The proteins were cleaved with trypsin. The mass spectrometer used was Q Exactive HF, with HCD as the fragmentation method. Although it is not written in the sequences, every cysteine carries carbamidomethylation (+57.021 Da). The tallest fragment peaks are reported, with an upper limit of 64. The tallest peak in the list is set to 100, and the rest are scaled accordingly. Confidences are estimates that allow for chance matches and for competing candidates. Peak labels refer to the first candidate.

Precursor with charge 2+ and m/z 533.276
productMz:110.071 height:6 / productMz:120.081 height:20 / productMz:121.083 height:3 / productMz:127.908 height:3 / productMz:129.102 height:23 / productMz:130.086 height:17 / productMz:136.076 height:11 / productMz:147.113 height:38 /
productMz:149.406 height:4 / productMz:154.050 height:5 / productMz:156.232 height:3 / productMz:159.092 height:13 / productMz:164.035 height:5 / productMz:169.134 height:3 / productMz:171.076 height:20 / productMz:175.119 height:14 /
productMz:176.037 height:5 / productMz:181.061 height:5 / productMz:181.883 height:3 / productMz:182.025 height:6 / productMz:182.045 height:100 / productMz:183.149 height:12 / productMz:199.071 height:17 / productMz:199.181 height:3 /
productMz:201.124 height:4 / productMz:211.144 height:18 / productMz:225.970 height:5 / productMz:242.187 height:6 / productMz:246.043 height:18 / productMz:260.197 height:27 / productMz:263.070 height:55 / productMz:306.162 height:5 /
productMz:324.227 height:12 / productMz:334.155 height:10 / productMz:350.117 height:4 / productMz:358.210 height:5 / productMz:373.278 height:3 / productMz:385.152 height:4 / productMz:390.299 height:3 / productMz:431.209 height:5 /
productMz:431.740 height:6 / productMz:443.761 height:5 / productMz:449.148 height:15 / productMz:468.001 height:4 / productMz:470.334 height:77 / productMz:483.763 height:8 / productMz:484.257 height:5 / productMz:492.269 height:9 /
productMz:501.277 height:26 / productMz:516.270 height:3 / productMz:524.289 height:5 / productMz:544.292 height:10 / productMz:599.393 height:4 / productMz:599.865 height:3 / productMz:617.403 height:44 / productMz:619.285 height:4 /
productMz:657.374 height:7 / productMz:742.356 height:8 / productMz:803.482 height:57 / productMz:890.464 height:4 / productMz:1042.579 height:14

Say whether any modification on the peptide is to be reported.
Yes. What should be reported: oxidation on M2.

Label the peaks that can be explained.
y1 at 147.11 | y2 at 260.20 | y3 at 373.28 | y4 at 470.33 | y5 at 617.40 | y6 at 803.48 | b2 at 263.07 | b3 at 449.15 | y1-18 at 129.10 | y1-17 at 130.09 | y2-18 at 242.19 | b2-64 at 199.07 | b3-64 at 385.15 | b6-64 at 742.36 | precursor-64^2 at 501.28 | internal-PI-28 at 183.15 | internal-PI at 211.14 | internal-WF-28 at 306.16 | internal-PII at 324.23 | internal-WF at 334.16 | internal-FPI at 358.21 | internal-WFP at 431.21 | internal-WFPI at 544.29 | immonium F at 120.08 | immonium W at 159.09 | immonium F iso1 at 121.08

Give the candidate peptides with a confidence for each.
1. DM(+15.99)WFPIIK, confident, 99%

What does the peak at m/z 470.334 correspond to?
At m/z 470.334 the ion is y4, which denotes the last 4 residues (PIIK), charge 1+.

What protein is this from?
Abhydrolase domain containing 6, acylglycerol lipase (LOC118309476, A0A8D2ZPE0), residues 85 to 92 (other genes whose proteins hold it: 1).